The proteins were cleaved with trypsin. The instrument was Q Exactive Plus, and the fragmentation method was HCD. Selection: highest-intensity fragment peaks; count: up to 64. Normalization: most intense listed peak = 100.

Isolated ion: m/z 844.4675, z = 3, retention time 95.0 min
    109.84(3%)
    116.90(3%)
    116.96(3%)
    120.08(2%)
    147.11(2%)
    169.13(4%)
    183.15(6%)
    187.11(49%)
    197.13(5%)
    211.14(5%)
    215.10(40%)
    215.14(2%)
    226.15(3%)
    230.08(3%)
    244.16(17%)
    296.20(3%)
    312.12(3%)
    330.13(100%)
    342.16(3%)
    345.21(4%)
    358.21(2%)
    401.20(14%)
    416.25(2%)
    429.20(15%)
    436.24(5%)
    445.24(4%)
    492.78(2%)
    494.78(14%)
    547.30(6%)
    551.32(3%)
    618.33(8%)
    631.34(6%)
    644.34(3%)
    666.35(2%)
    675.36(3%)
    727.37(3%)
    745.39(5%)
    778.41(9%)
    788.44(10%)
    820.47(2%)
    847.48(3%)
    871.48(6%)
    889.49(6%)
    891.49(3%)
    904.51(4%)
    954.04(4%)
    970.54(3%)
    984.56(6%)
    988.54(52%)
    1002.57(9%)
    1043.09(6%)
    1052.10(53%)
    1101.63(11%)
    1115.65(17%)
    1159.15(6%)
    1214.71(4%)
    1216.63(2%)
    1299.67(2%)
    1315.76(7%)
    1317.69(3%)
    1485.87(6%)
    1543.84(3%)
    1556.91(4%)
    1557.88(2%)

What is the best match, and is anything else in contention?
DVDVPVVGGHAGITILPLFSQATPK 0.99

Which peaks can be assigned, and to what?
120.08  F immonium
147.11  y1
169.13  int(VP-CO)
183.15  int(LP-CO)
187.11  a2
197.13  int(VP)
211.14  int(LP)
215.10  b2
215.14  int(IT)
226.15  y2-H2O
244.16  y2
296.20  int(VPV)
312.12  b3-H2O
330.13  b3
345.21  y3
358.21  int(PLF)
401.20  a4
416.25  y4
429.20  b4
445.24  int(PLFS)
494.78  y9++
547.30  int(PVVGGH)
551.32  y10++
631.34  y6
644.34  int(PLFSQA)
778.41  y7
847.48  y16++
891.49  y8
904.51  y18++
954.04  y19++
970.54  y9-H2O
988.54  y9
1043.09  y21-H2O++
1052.10  y21++
1101.63  y10
1159.15  y23++
1214.71  y11
1216.63  b13
1299.67  b14-H2O
1315.76  y12
1485.87  y14
1543.84  b16
1556.91  y15